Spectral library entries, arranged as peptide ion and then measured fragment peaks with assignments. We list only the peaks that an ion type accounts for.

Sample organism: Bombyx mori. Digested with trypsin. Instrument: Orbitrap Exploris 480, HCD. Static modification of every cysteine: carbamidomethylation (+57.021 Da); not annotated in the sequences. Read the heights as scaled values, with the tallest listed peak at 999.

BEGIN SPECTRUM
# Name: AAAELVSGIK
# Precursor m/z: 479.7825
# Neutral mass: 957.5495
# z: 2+
m/z (Th) | rel_int | assignment
102.0553 | 148 | Imm-E
115.0869 | 999 | a2
129.1024 | 431 | y1-H2O
130.0867 | 292 | y1-NH3
143.0820 | 890 | b2
147.1133 | 501 | y1
214.1192 | 149 | b3
258.1464 | 102 | int SGI
314.1728 | 86 | int AEL
317.2195 | 81 | y3
404.2517 | 209 | y4
503.3220 | 119 | y5
616.4052 | 127 | y6
END SPECTRUM
Confidence: confident

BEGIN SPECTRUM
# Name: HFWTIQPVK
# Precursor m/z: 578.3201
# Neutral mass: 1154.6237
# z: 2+
m/z (Th) | rel_int | assignment
129.1025 | 302 | y1-H2O
130.0866 | 286 | y1-NH3
147.1132 | 584 | y1
169.1340 | 400 | int PV-CO
197.1288 | 208 | int PV
215.1396 | 74 | int TI
242.1513 | 78 | int IQ
246.1832 | 123 | y2
257.1405 | 982 | a2
285.1351 | 999 | b2
288.1353 | 109 | int WT
325.1875 | 65 | int QPV
334.1694 | 113 | b5-H2O++
343.2353 | 839 | y3
417.1933 | 81 | int FWT-H2O
435.2016 | 97 | int FWT
453.2035 | 119 | b3-H2O
453.2826 | 147 | y4-H2O
454.2678 | 264 | y4-NH3
471.2130 | 165 | b3
471.2945 | 78 | y4
529.2778 | 72 | int WTIQ
554.2528 | 270 | b4-H2O
572.2633 | 307 | b4
584.3783 | 71 | y5
657.3547 | 87 | a5
667.3378 | 255 | b5-H2O
685.3484 | 256 | b5
785.4070 | 60 | a6
795.3929 | 103 | b6-H2O
813.4080 | 442 | b6
871.5054 | 607 | y7
1018.5801 | 284 | y8
END SPECTRUM
Confidence: confident